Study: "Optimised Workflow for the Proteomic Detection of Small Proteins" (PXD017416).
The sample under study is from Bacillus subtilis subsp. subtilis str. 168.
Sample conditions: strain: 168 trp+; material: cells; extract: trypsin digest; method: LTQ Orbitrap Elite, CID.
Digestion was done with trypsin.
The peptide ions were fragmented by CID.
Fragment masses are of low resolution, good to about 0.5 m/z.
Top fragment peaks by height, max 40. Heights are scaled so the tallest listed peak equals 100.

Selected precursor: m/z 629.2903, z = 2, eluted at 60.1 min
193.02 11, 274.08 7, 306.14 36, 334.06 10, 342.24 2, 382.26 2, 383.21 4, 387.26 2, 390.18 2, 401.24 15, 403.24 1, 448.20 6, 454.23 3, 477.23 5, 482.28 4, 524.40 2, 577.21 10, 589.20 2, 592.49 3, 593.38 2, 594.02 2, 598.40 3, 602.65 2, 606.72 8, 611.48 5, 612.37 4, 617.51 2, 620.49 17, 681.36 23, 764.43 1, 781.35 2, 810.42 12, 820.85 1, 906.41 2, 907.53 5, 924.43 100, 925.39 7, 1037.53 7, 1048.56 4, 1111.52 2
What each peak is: 390.18 y4+ | 477.23 y5+ | 681.36 y7+ | 810.42 y8+ | 924.43 y9+ | 1037.53 y10+ | 334.06 b2+ | 448.20 b3+ | 577.21 b4+ | 781.35 b6+ | 925.39 b8+ | 1111.52 b10+ | 906.41 y9-H2O+ | 193.02 a1+ | 306.14 a2+ | 620.49 parent-H2O++
Plausible peptides:
- [Carbamidomethyl]-YLNEGFSGGEK - 0.80
Measured neutral mass: 1256.566 Da